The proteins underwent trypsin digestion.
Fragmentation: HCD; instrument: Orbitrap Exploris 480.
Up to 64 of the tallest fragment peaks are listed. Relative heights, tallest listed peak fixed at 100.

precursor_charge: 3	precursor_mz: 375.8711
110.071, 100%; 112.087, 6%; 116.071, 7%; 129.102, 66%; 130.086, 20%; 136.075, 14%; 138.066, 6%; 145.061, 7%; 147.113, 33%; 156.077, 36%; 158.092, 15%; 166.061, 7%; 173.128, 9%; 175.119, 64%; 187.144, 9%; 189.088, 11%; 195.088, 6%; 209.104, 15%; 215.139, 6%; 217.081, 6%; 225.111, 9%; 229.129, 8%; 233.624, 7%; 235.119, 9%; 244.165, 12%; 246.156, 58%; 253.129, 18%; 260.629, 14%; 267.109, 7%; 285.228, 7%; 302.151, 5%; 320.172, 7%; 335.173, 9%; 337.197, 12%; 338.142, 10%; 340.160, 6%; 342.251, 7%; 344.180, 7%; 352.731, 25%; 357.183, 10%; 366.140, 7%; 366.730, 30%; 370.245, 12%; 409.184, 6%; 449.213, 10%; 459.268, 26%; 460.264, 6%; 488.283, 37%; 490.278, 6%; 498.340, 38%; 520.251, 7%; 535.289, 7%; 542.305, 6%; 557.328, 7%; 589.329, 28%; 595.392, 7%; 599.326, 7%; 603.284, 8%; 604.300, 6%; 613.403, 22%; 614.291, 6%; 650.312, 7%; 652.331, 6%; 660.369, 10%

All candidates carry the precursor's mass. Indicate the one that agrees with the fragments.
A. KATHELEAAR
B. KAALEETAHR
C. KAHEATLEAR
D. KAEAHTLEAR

(C)
Counting the matched b and y ions gives 2 for A, 1 for B, 7 for C and 4 for D.

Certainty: almost certain
Peak labels: 110.071 is imm(H), 112.087 is imm(R-NH3), 158.092 is y(1)-NH3, 175.119 is y(1), 225.111 is b(4)-NH3++, 229.129 is y(2)-NH3, 233.624 is b(4)++, 246.156 is y(2), 260.629 is b(5)-NH3++, 320.172 is b(3)-NH3, 337.197 is b(3), 344.180 is int. TLE, 357.183 is y(3)-H2O, 409.184 is int. AHEA, 449.213 is b(4)-NH3, 488.283 is y(4), 520.251 is b(5)-NH3, 589.329 is y(5), 660.369 is y(6)